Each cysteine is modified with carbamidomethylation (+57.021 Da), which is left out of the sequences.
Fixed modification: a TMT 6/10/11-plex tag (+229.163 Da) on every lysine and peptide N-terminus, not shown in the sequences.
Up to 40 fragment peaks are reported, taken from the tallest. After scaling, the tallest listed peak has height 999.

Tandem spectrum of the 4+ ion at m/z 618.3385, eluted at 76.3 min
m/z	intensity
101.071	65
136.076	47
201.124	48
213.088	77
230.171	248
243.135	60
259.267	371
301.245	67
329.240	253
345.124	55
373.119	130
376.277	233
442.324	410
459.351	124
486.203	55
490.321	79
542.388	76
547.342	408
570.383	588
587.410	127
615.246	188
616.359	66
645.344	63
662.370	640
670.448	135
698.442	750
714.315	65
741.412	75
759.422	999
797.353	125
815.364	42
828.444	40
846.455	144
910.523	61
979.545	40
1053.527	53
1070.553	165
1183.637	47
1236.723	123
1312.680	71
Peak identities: 101.071 Imm-Q; 201.124 internal VT; 213.088 internal PN[Deamidated]; 230.171 intact tag; 243.135 internal LE; 301.245 a1; 329.240 b1; 376.277 y1; 442.324 b2; 490.321 y2; 542.388 a3; 547.342 y3; 570.383 b3; 645.344 y4-NH3; 662.370 y4; 670.448 a4; 698.442 b4; 759.422 y5; 828.444 y6-H2O; 846.455 y6
Suggested sequence: VLQQPNCLEVTISPN[Deamidated]GNK, probability 0.98
Elemental formula: C101[13C]8H182N26[15N]2O34S
Theoretical neutral mass: 2469.3303 Da
Bonds covered: 10 of 17
From protein: Spore coat protein E (cotE, P14016)
Observed mass: 2469.325 Da
Residues whose order the peaks leave open: P5-I12

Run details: The sample was obtained from Bacillus subtilis PY79. Digestion was done with trypsin. The mass spectrometer used for acquisition was Orbitrap Fusion.